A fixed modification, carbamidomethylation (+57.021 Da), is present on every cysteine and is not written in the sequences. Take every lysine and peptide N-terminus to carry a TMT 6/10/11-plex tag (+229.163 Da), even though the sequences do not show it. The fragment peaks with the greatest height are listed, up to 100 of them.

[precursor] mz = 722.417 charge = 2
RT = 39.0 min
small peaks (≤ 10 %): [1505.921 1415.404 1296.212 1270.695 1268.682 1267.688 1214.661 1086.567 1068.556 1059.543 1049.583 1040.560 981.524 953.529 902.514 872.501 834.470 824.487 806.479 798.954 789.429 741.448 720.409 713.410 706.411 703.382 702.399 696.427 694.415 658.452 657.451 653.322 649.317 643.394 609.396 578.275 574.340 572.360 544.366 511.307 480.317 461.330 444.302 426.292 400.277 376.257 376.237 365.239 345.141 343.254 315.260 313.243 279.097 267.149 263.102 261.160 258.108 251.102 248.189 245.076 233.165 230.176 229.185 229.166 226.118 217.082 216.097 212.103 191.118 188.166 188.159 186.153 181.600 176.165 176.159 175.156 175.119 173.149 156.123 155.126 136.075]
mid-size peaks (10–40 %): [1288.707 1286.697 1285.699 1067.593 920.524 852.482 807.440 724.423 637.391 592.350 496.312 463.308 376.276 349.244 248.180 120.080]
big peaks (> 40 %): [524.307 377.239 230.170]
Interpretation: FFLSQESK 99%
Theoretical neutral mass: 1442.8175 Da; Backbone bonds with an ion: 7 of 7; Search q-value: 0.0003; From protein: Dedicator of cytokinesis protein 4 (Dock4, A0A8I5ZNR8); Residues: 744-751; Measured neutral mass: 1442.819 Da; Stretches of unproven order: none
Assigned peaks: 376.276 -> y1 | 463.308 -> y2 | 592.350 -> y3 | 720.409 -> y4 | 807.440 -> y5 | 920.524 -> y6 | 1067.593 -> y7 | 377.239 -> b1 | 524.307 -> b2 | 637.391 -> b3 | 724.423 -> b4 | 852.482 -> b5 | 981.524 -> b6 | 1068.556 -> b7 | 574.340 -> y3-18 | 702.399 -> y4-18 | 703.382 -> y4-17 | 789.429 -> y5-18 | 902.514 -> y6-18 | 1049.583 -> y7-18 | 706.411 -> b4-18 | 834.470 -> b5-18 | 349.244 -> a1 | 496.312 -> a2 | 609.396 -> a3 | 696.427 -> a4 | 824.487 -> a5 | 953.529 -> a6 | 1040.560 -> a7 | 713.410 -> prec-18^2 | 216.097 -> SQ internal | 217.082 -> ES internal | 233.165 -> FL-28 internal | 258.108 -> QE internal | 261.160 -> FL internal | 345.141 -> SQE internal | 120.080 -> Imm-F | 230.170 -> cleaved tag

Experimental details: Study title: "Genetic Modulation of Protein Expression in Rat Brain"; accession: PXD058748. The sample derives from Rattus norvegicus. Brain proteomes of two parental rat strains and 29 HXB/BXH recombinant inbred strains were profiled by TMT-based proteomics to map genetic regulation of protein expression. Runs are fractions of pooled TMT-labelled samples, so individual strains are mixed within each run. Conditions of this sample: material: whole brain. Digestion protease: trypsin. The mass spectrometer used was Orbitrap Fusion, with HCD as the fragmentation method.